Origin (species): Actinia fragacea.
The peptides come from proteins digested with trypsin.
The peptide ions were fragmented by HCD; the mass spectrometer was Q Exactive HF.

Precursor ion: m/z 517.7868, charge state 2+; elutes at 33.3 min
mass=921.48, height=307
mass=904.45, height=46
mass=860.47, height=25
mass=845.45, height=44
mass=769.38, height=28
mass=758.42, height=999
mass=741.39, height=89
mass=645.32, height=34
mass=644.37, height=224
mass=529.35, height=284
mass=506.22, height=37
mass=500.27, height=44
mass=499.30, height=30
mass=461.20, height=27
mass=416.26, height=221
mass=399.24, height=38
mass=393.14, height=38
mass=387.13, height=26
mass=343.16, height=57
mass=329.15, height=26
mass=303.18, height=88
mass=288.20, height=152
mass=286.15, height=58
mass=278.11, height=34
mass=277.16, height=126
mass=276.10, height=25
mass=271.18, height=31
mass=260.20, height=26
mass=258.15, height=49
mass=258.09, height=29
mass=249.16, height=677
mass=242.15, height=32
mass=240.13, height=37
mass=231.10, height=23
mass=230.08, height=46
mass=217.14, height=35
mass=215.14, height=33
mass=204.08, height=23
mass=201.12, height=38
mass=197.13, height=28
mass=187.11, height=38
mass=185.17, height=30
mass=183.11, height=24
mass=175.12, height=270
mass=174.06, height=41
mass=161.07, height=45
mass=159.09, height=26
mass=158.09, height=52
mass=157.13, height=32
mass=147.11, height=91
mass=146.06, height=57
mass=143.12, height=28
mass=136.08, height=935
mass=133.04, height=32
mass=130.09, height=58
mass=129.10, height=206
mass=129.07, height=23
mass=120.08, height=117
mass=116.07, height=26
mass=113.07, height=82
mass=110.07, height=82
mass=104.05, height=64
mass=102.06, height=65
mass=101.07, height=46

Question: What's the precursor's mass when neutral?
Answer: First m/z − 1.00728, then × 2: 1033.559 Da.

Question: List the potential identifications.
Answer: LYNDIIQR
Chance of being right: 99%

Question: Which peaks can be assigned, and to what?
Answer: 101.07 (imm Q) | 136.08 (imm Y) | 158.09 (y(1)-NH3) | 175.12 (y(1)) | 230.08 (int. ND) | 242.15 (int. IQ) | 249.16 (a(2)) | 277.16 (b(2)) | 278.11 (int. YN) | 286.15 (y(2)-NH3) | 303.18 (y(2)) | 343.16 (int. NDI) | 393.14 (int. YND) | 399.24 (y(3)-NH3) | 416.26 (y(3)) | 506.22 (b(4)) | 529.35 (y(4)) | 644.37 (y(5)) | 741.39 (y(6)-NH3) | 758.42 (y(6)) | 904.45 (y(7)-NH3) | 921.48 (y(7))

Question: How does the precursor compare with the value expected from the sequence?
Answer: The computed m/z is 517.7851; the error is therefore +3.3 ppm.